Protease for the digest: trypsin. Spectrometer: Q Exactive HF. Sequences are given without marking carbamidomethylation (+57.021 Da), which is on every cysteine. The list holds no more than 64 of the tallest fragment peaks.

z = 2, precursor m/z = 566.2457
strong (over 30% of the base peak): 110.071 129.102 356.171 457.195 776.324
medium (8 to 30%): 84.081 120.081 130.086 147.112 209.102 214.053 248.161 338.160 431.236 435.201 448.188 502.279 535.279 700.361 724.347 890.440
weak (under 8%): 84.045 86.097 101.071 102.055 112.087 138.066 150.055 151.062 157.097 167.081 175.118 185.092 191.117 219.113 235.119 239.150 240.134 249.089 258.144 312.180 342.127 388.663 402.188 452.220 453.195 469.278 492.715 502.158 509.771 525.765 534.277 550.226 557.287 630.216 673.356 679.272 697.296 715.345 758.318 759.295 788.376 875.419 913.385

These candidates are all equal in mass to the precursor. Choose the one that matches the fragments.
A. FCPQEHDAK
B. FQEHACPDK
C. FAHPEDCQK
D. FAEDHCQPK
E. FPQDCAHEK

Which one? C, FAHPEDCQK.

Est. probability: 99%
Assigned peaks:
ion	m/z
y_1	147.112
y_3	435.201
y_4	550.226
y_5	679.272
y_6	776.324
y_6(2+)	388.663
y_7	913.385
y_7(2+)	457.195
y_8(2+)	492.715
b_2	219.113
b_3	356.171
b_6	697.296
y_1-18	129.102
y_1-17	130.086
y_2-17	258.144
y_6-18	758.318
y_6-17	759.295
y_7-18(2+)	448.188
b_3-18	338.160
a_2	191.117
int. AH	209.102
int. HP	235.119
int. PED	342.127
int. PEDC	502.158
int. PEDCQ	630.216
immonium E-18	84.045
immonium K-17	84.081
immonium Q	101.071
immonium E	102.055
immonium H	110.071
immonium F	120.081